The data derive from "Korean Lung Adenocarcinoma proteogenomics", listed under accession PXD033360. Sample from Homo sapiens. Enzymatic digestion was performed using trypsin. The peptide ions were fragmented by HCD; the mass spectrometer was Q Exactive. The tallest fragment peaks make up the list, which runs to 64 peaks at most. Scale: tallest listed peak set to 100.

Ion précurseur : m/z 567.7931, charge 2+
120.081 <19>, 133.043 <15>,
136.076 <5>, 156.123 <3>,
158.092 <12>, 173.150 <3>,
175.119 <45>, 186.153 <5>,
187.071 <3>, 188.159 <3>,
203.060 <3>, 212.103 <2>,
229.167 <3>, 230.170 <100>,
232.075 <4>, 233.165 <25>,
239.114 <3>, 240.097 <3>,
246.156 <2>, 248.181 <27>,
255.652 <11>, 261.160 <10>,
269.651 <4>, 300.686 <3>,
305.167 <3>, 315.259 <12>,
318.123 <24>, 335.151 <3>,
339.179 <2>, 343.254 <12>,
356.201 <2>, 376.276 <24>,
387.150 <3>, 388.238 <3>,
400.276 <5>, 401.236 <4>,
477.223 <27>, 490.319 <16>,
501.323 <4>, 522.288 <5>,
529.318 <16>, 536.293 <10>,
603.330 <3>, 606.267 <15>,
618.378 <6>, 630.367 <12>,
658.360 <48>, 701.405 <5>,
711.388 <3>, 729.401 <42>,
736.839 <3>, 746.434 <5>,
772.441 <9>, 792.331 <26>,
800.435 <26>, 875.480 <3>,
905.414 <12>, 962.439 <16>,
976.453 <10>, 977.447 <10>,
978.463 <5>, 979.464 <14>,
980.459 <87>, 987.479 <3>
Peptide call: (+229.16)-LGEEAAC(+57.02)R
Assignment confidence: 99%
Precursor error: +1.3 ppm
Backbone bonds with an ion: 7 of 7
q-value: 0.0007
Protein's organism: Homo sapiens
Observed mass: 1133.572 Da
Order not shown by the fragments: none
Peak annotations:
- immonium C(cam), 133.043
- y1-NH3, 158.092
- y1, 175.119
- tag ion, 230.170
- y4^2+, 239.114
- a1, 315.259
- y2-NH3, 318.123
- y2, 335.151
- b1, 343.254
- int. GEEA, 387.150
- b2, 400.276
- y4, 477.223
- a3, 501.323
- b3, 529.318
- y5, 606.267
- a4, 630.367
- b4, 658.360
- a5, 701.405
- b5-H2O, 711.388
- b5, 729.401
- a6, 772.441
- y7, 792.331
- b6, 800.435